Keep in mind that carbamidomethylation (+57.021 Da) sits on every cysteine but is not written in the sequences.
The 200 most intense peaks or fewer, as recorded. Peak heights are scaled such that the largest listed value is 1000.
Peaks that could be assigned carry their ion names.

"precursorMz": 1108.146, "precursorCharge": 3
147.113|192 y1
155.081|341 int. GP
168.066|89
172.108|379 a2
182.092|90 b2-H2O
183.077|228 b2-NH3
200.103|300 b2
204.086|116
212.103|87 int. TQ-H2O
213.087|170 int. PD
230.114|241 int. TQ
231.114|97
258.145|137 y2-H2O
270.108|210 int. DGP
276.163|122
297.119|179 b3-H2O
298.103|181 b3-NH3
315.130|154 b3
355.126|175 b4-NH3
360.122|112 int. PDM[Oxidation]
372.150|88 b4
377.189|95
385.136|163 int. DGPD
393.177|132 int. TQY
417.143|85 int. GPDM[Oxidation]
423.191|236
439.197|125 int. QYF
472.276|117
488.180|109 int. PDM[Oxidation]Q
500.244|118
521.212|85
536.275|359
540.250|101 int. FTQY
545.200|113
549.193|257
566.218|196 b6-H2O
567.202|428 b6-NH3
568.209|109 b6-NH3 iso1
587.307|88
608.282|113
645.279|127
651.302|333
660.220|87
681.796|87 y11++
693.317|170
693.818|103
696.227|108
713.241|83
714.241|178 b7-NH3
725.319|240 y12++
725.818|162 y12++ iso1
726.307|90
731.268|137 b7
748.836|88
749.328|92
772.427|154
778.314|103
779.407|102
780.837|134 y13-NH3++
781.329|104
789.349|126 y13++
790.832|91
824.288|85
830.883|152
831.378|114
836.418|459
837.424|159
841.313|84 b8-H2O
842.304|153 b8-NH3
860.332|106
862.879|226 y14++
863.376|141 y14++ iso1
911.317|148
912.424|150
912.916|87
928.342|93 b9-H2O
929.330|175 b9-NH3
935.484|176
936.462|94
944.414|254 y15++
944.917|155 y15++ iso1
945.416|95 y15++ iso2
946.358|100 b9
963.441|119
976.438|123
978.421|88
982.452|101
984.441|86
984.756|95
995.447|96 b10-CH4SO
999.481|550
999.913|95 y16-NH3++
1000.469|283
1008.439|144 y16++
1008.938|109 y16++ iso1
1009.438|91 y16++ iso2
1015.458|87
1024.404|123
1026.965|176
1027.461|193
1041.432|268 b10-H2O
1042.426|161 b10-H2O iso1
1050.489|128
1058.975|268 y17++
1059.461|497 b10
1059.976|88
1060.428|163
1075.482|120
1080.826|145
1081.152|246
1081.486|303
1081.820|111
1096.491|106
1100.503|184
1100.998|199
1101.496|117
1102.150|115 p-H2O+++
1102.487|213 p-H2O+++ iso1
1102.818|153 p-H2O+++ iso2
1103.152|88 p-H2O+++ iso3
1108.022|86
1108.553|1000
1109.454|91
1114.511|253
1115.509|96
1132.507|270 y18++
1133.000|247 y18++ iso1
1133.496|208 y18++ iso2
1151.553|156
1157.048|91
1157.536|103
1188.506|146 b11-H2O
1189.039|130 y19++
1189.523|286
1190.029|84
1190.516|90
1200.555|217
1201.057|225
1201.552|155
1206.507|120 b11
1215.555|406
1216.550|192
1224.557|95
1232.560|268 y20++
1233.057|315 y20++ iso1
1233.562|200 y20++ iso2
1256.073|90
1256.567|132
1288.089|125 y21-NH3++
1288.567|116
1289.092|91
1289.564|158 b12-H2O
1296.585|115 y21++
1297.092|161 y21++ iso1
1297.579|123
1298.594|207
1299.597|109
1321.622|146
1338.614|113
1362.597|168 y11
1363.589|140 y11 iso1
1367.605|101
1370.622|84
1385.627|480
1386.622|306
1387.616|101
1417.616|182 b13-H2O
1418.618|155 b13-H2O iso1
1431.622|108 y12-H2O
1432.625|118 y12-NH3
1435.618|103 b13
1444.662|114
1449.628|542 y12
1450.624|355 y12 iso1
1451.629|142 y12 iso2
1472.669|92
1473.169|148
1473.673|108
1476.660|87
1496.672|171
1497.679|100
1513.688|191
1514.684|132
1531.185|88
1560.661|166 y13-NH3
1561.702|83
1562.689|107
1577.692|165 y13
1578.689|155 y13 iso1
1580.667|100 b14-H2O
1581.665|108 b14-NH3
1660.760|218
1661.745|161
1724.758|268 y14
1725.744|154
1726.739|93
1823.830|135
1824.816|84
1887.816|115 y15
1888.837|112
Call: QADGPDM[Oxidation]QSLFTQYFQSMTDYGKDLM[Dioxidation]EK (60%); QADGPDM[Oxidation]QSLFTQYFQSM[Dioxidation]TDYGKDLMEK (25%)
The site of the modification is ambiguous.
Protein's organism: Mus musculus; Measured neutral mass: 3321.416 Da

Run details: The sample was obtained from Mus musculus. Conditions of this sample: genotype: wild type; material: platelet releasate; treatment: thrombin 0.5 U/ml; time: 5 min; sex: male. Protein cleavage by trypsin. Instrument and fragmentation method: Q Exactive HF, HCD.